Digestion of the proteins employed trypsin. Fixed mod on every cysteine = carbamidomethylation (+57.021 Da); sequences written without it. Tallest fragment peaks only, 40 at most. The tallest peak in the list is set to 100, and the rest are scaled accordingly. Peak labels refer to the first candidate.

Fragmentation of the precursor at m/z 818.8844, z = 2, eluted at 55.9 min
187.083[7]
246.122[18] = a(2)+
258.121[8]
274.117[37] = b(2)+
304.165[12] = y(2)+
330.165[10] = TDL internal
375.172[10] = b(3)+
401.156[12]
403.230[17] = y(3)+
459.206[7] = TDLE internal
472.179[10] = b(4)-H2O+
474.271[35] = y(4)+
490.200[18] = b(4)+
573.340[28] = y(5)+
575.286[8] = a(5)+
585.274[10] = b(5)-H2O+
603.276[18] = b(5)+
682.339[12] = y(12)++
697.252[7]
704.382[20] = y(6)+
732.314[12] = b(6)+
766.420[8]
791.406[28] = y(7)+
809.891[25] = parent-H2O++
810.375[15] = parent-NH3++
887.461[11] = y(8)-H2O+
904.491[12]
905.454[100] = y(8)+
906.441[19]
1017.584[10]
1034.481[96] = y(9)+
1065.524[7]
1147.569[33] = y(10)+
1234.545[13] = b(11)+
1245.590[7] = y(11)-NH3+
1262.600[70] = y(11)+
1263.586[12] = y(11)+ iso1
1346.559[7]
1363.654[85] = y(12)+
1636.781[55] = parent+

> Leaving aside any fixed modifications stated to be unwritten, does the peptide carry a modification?
No, nothing to report.

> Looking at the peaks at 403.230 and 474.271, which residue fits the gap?
Observed difference: 71.041. Matching residue: alanine (A). Residue mass: 71.037.

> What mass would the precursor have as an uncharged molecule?
1635.754 Da. Working: subtract the proton mass 1.00728 from the m/z, then multiply by 2.

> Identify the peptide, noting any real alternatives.
SWTDLENSMVAVER
Assignment confidence: firm